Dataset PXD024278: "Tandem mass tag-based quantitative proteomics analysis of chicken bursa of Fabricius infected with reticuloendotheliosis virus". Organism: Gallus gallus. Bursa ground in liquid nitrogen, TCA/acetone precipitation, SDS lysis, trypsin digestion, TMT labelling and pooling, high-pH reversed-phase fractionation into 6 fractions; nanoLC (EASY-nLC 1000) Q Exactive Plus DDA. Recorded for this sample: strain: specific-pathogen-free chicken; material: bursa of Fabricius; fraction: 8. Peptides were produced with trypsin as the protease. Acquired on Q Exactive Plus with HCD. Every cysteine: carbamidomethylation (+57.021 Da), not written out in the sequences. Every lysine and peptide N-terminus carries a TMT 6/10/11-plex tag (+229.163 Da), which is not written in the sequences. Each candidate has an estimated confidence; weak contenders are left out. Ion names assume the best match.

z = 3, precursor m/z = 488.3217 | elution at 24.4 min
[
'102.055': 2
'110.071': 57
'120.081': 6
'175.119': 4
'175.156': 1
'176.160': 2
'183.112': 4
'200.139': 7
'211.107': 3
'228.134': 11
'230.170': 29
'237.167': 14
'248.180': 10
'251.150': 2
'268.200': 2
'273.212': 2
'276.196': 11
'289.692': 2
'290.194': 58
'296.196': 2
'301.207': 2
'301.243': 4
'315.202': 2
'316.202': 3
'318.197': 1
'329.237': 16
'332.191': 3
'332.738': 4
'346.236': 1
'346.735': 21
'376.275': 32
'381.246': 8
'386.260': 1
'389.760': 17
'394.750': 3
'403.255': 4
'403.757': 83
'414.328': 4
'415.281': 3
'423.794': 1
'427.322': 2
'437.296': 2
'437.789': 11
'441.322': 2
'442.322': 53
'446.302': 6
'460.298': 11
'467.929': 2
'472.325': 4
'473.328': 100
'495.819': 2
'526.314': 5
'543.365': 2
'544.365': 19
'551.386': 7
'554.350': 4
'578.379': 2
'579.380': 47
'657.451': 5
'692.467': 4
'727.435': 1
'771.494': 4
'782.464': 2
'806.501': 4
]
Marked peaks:
- 473.328: y2
- 403.757: b5++
- 290.194: b3++
- 110.071: imm H
- 442.322: b2
- 579.380: b3
- 376.275: y1
- 230.170: whole tag
- 346.735: b4++
- 544.365: y3
- 329.237: b1
- 237.167: y2++
- 228.134: int(LN)
- 460.298: b6++
- 551.386: a3
- 200.139: int(LN-CO)
- 657.451: y4
- 692.467: b4
- 806.501: b5
- 301.243: a1
- 771.494: y5
- 414.328: a2
- 394.750: b5-H2O++
- 495.819: b7++
- 251.150: int(IH)
Leading candidate: VIHLNLAPK - 99%
PTMs: only the fixed ones; Formula: C63[13C]8H121N15[15N]2O15; Error: -0.3 ppm; Share of listed intensity explained: 80%; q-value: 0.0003; Source protein: Protein RRP5 homolog (PDCD11, A0A8V0ZNQ3); Precursor neutral mass: 1461.943 Da; Stretches of unproven order: none